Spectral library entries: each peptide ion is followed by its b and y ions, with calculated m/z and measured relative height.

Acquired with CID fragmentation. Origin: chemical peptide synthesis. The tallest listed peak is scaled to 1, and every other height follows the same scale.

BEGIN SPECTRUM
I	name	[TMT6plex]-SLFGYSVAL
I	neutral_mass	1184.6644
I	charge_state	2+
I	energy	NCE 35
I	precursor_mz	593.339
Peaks
m/z=203.139, I=0.286 y2
m/z=389.239, I=0.191 y4
m/z=430.286, I=0.048 b2
m/z=577.355, I=0.191 b3
m/z=797.440, I=0.333 b5
m/z=884.472, I=0.191 b6
m/z=983.540, I=1.000 b7
m/z=1054.577, I=0.143 b8
END SPECTRUM

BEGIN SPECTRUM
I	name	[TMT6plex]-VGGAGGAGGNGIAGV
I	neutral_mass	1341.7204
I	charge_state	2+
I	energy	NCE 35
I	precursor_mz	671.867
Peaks
m/z=246.145, I=0.233 y3
m/z=329.239, I=0.167 b1
m/z=359.229, I=0.067 y4
m/z=386.260, I=0.100 b2
m/z=416.250, I=0.067 y5
m/z=443.282, I=0.067 b3
m/z=514.319, I=0.800 b4
m/z=530.293, I=0.067 y6
m/z=571.340, I=0.133 b5
m/z=587.315, I=0.133 y7
m/z=628.362, I=0.267 b6
m/z=644.336, I=0.400 y8
m/z=699.399, I=0.400 b7
m/z=715.373, I=0.067 y9
m/z=756.420, I=0.167 b8
m/z=772.395, I=0.067 y10
m/z=813.442, I=0.133 b9
m/z=829.416, I=0.133 y11
m/z=900.453, I=0.033 y12
m/z=927.485, I=0.300 b10
m/z=984.506, I=0.433 b11
m/z=1014.496, I=0.133 y14
m/z=1097.590, I=1.000 b12
m/z=1168.627, I=0.067 b13
m/z=1225.649, I=0.033 b14
END SPECTRUM

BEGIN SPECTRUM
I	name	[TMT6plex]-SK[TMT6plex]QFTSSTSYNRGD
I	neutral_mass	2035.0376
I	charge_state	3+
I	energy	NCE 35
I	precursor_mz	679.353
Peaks
m/z=317.202, I=0.071 b1
m/z=337.734, I=0.179 b2++
m/z=347.167, I=0.071 y3
m/z=401.763, I=0.429 b3++
m/z=461.210, I=0.893 y4
m/z=475.297, I=0.964 b4++
m/z=525.821, I=1.000 b5++
m/z=569.337, I=0.643 b6++
m/z=612.853, I=0.714 b7++
m/z=617.770, I=0.179 y11++
m/z=624.274, I=0.250 y5
m/z=663.377, I=0.714 b8++
m/z=706.893, I=0.857 b9++
m/z=711.306, I=0.393 y6
m/z=788.425, I=0.357 b10++
m/z=802.519, I=0.071 b3
m/z=812.353, I=0.357 y7
m/z=845.446, I=0.571 b11++
m/z=860.429, I=0.357 y13++
m/z=899.385, I=0.393 y8
m/z=923.497, I=0.107 b12++
m/z=949.587, I=0.036 b4
m/z=986.417, I=0.643 y9
m/z=1050.635, I=0.036 b5
m/z=1087.465, I=0.464 y10
m/z=1234.533, I=0.143 y11
m/z=1362.592, I=0.071 y12
END SPECTRUM

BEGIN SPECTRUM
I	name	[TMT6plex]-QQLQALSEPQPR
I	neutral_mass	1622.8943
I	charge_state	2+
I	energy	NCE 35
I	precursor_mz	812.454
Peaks
m/z=272.172, I=0.050 y2
m/z=358.229, I=0.150 b1
m/z=400.230, I=0.020 y3
m/z=486.287, I=0.200 b2
m/z=497.283, I=1.000 y4
m/z=599.371, I=0.170 b3
m/z=626.326, I=0.060 y5
m/z=713.358, I=0.180 y6
m/z=727.430, I=0.250 b4
m/z=826.442, I=0.120 y7
m/z=897.479, I=0.200 y8
m/z=911.551, I=0.280 b6
m/z=998.583, I=0.140 b7
m/z=1025.537, I=0.220 y9
m/z=1127.626, I=0.610 b8
m/z=1138.621, I=0.190 y10
m/z=1224.679, I=0.010 b9
m/z=1266.680, I=0.210 y11
m/z=1352.737, I=0.110 b10
m/z=1449.790, I=0.020 b11
END SPECTRUM

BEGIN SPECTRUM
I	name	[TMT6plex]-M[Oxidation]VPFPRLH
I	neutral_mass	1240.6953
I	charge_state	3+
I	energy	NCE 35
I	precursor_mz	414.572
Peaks
m/z=156.077, I=0.074 y1
m/z=261.661, I=0.168 y4++
m/z=269.161, I=0.011 y2
m/z=335.195, I=0.011 y5++
m/z=377.206, I=0.126 b1
m/z=383.722, I=0.095 y6++
m/z=425.262, I=0.021 y3
m/z=433.256, I=0.021 y7++
m/z=476.274, I=0.726 b2
m/z=487.278, I=0.147 b6++
m/z=522.315, I=1.000 y4
m/z=543.820, I=0.253 b7++
m/z=669.383, I=0.063 y5
m/z=720.395, I=0.042 b4
m/z=766.436, I=0.053 y6
END SPECTRUM

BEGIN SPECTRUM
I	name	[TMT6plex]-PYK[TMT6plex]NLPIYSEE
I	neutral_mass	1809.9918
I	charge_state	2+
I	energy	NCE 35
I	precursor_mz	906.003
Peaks
m/z=490.286, I=0.030 b2
m/z=527.198, I=0.060 y4
m/z=537.839, I=0.740 b5++
m/z=586.366, I=0.250 b6++
m/z=640.282, I=0.010 y5
m/z=642.908, I=0.900 b7++
m/z=724.439, I=0.990 b8++
m/z=737.335, I=0.310 y6
m/z=767.955, I=0.590 b9++
m/z=832.477, I=1.000 b10++
m/z=847.544, I=0.100 b3
m/z=850.419, I=0.050 y7
m/z=961.587, I=0.250 b4
m/z=1074.671, I=0.740 b5
m/z=1171.724, I=0.010 b6
m/z=1284.808, I=0.140 b7
m/z=1321.720, I=0.030 y9
m/z=1447.871, I=0.040 b8
m/z=1484.783, I=0.010 y10
END SPECTRUM

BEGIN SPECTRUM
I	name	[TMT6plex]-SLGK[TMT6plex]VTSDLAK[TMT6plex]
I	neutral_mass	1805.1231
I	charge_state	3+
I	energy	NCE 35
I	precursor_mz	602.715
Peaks
m/z=317.202, I=0.060 b1
m/z=376.276, I=0.150 y1
m/z=422.786, I=0.170 b4++
m/z=430.286, I=0.050 b2
m/z=447.313, I=0.160 y2
m/z=472.321, I=0.160 b5++
m/z=487.308, I=0.010 b3
m/z=522.845, I=0.160 b6++
m/z=560.397, I=0.630 y3
m/z=566.361, I=0.110 b7++
m/z=623.874, I=1.000 b8++
m/z=660.419, I=0.030 y8++
m/z=675.424, I=0.080 y4
m/z=680.416, I=0.170 b9++
m/z=688.929, I=0.120 y9++
m/z=715.935, I=0.100 b10++
m/z=745.471, I=0.190 y10++
m/z=762.456, I=0.120 y5
m/z=844.566, I=0.010 b4
m/z=863.504, I=0.130 y6
m/z=943.634, I=0.010 b5
m/z=962.572, I=0.040 y7
m/z=1246.741, I=0.020 b8
END SPECTRUM

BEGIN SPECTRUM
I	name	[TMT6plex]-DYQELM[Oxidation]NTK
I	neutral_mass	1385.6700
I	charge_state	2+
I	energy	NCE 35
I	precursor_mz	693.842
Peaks
m/z=248.160, I=0.053 y2
m/z=345.197, I=0.035 b1
m/z=362.203, I=0.298 y3
m/z=376.186, I=0.105 y6++
m/z=440.216, I=0.053 y7++
m/z=508.260, I=0.053 b2
m/z=509.239, I=0.211 y4
m/z=521.747, I=0.053 y8++
m/z=622.323, I=0.298 y5
m/z=636.319, I=0.368 b3
m/z=751.365, I=0.053 y6
m/z=765.362, I=0.018 b4
m/z=878.446, I=0.351 b5
m/z=879.424, I=0.088 y7
m/z=1025.481, I=1.000 b6
m/z=1042.487, I=0.035 y8
m/z=1139.524, I=0.650 b7
m/z=1240.572, I=0.035 b8
END SPECTRUM

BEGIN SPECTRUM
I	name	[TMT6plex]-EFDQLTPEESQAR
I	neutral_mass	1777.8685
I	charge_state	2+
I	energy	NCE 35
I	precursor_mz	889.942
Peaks
m/z=359.213, I=0.140 b1
m/z=360.170, I=0.020 y6++
m/z=374.215, I=0.010 y3
m/z=461.247, I=0.180 y4
m/z=506.281, I=0.080 b2
m/z=590.289, I=0.160 y5
m/z=621.308, I=1.000 b3
m/z=719.332, I=0.010 y6
m/z=749.367, I=0.240 b4
m/z=816.385, I=0.510 y7
m/z=862.451, I=0.250 b5
m/z=917.432, I=0.200 y8
m/z=963.498, I=0.370 b6
m/z=1030.516, I=0.130 y9
m/z=1158.575, I=0.570 y10
m/z=1189.594, I=0.110 b8
m/z=1273.602, I=0.090 y11
m/z=1318.636, I=0.110 b9
m/z=1405.668, I=0.010 b10
m/z=1420.670, I=0.110 y12
m/z=1533.727, I=0.010 b11
m/z=1604.764, I=0.050 b12
END SPECTRUM